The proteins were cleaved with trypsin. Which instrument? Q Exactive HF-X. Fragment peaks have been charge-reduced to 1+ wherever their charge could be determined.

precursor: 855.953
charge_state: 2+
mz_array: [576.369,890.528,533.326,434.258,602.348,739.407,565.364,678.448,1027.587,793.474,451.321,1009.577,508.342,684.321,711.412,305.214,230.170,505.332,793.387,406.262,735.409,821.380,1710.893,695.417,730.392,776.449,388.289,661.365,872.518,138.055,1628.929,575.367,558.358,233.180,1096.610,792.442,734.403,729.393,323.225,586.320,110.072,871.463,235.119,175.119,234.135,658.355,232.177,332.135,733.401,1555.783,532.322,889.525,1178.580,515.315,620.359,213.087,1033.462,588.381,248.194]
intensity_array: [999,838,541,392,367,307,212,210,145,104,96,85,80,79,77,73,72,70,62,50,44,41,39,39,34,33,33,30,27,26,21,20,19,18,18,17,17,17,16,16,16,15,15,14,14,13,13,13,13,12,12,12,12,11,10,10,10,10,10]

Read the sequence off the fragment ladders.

The precursor ion at m/z 855.953 carries charge 2+, so its neutral mass is 1709.891 Da.

y ladder as read from the C-terminus, with water plus a proton (19.018) as the base:
y1 451.321: +432.303 = K(+304.21)
y2 508.342: +57.021 = G
y3 565.364: +57.022 = G
y4 678.448: +113.084 = L/I
y5 793.474: +115.026 = D
y6 890.528: +97.054 = P
y7 1027.587: +137.059 = H
y8 1178.580: +150.993 = C(+47.98)
Whole peptide (MH+) minus the last y ion: 532.32 = possibly D + L/I, or E + V, or M + P, after taking off the terminal +304.21

Starting from a proton (1.007), the b series reads from the N-terminus:
b1 434.258: +433.251 = E with the terminal +304.21
b2 533.326: +99.068 = V
b3 684.321: +150.995 = C(+47.98)
b4 821.380: +137.059 = H
b6 1033.462: +212.082 = possibly D + P

The peptide comes out as (+304.21)-EVC(+47.98)HPDIGGK(+304.21), calculated mass 1709.890 Da. The masses do not tell L from I, so that choice is not read from the ladders.

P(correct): 90%
Fragment annotation: 890.528 y6; 533.326 b2; 434.258 b1; 565.364 y3; 678.448 y4; 1027.587 y7; 793.474 y5; 451.321 y1; 1009.577 y7-18; 508.342 y2; 684.321 b3; 305.214 intact tag; 505.332 a2; 793.387 a4; 406.262 a1; 821.380 b4; 1710.893 p; 776.449 y5-17; 872.518 y6-18; 110.072 Imm-H; 235.119 internal HP; 1178.580 y8; 515.315 b2-18; 213.087 internal PD; 1033.462 b6